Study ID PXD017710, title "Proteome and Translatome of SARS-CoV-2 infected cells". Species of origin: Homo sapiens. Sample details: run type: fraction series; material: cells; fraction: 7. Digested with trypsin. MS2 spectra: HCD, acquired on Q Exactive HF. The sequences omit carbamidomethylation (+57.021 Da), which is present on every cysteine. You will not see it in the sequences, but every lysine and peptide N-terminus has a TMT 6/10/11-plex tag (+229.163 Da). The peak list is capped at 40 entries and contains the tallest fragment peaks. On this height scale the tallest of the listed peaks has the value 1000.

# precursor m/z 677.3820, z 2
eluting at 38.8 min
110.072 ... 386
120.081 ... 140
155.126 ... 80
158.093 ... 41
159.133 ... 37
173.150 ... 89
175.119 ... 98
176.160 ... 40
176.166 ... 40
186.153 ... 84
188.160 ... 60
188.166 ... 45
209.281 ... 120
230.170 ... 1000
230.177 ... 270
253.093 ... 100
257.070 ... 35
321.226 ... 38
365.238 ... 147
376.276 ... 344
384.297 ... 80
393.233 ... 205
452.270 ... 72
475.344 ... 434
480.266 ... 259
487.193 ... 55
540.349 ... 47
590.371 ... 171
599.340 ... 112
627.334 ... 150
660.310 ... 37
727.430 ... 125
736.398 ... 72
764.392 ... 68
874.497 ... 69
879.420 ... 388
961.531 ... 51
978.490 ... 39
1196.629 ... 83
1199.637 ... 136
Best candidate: YSFHDVK
Assignment confidence: very high
Chemical formula: C58[13C]8H98N12[15N]2O16 | Error: +0.0 ppm | Matched intensity: 75% | Backbone bonds with an ion: 6 of 6 | Protein match: E3 ubiquitin-protein ligase RNF213 (RNF213, Q63HN8) | Residues: 4141-4147 | Order taken from the database: none
Annotated peaks:
m/z 376.276: y1
m/z 475.344: y2
m/z 590.371: y3
m/z 727.430: y4
m/z 874.497: y5
m/z 961.531: y6
m/z 393.233: b1
m/z 480.266: b2
m/z 627.334: b3
m/z 764.392: b4
m/z 879.420: b5
m/z 978.490: b6
m/z 365.238: a1
m/z 452.270: a2
m/z 599.340: a3
m/z 736.398: a4
m/z 253.093: int. HD
m/z 487.193: int. SFHD
m/z 110.072: Imm-H
m/z 120.081: Imm-F
m/z 230.170: cleaved tag